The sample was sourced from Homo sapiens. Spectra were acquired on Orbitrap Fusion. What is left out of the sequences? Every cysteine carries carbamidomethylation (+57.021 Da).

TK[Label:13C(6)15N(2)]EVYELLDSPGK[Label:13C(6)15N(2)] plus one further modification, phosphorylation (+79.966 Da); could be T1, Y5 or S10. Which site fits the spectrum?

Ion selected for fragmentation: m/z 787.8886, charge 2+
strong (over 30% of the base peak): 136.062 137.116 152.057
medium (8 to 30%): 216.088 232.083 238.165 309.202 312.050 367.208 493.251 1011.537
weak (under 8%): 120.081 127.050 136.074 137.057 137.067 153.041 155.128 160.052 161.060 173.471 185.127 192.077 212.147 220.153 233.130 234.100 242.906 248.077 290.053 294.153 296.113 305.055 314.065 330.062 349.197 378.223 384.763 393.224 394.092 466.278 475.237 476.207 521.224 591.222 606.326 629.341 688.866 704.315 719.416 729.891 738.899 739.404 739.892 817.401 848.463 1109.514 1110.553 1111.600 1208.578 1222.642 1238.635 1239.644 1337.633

A modification at S10 accounts for b5 at 629.341, y6 at 704.315 and y7 at 817.401, whereas one at Y5 does not. The fragment evidence, b2 at 238.165, b3 at 367.208 and y10 at 1208.578, agrees with S10 but not with T1. The site of modification is S10; the peptide is TK[Label:13C(6)15N(2)]EVYELLDS[Phospho]PGK[Label:13C(6)15N(2)].

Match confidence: near certain
Interpreted peaks: y1 at 155.128; y2 at 212.147; y3 at 309.202; y4 at 476.207; y5 at 591.222; y6 at 704.315; y7 at 817.401; y9 at 1109.514; y10 at 1208.578; y11 at 1337.633; b2 at 238.165; b3 at 367.208; b4 at 466.278; b5 at 629.341; y1-H2O at 137.116; y4-H3PO4 at 378.223; y5-H3PO4 at 493.251; y7-H3PO4 at 719.416; y8-H3PO4 at 848.463; y9-H3PO4 at 1011.537; y11-H3PO4 at 1239.644; b2-H2O at 220.153; b3-H2O at 349.197; p-H3PO4 2+ at 738.899; EVYE internal at 521.224; Imm-Y at 136.074; p-H3PO4 2+ iso1 at 739.404